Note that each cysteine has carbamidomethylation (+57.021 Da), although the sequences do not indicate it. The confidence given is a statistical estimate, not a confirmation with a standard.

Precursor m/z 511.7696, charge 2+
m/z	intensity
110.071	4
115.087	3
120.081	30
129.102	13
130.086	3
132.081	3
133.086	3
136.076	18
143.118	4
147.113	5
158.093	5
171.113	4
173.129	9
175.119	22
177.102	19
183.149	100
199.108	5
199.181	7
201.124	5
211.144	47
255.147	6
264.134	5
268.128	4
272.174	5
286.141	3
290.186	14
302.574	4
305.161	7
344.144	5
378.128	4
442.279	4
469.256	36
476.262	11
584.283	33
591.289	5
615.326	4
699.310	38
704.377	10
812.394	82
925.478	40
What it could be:
  PLIDDFFR - 99%
Modifications: none
Formula: C49H71N11O13
Calculated mass: 1021.5233 Da
Precursor error: +1.3 ppm
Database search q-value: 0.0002
Annotation:
183.149	a2
812.394	y6
211.144	b2
925.478	y7
699.310	y5
469.256	y3
584.283	y4
120.081	F immonium
175.119	y1
305.161	y2-NH3
158.093	y1-NH3
344.144	IDD internal
378.128	DDF internal

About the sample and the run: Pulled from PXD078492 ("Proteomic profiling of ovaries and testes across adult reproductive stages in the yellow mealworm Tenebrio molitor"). Biological source: Tenebrio molitor. Recorded for this sample: material: ovary; time: 1 days post-eclosion. The sample was digested using trypsin. Setup: Q Exactive HF, HCD.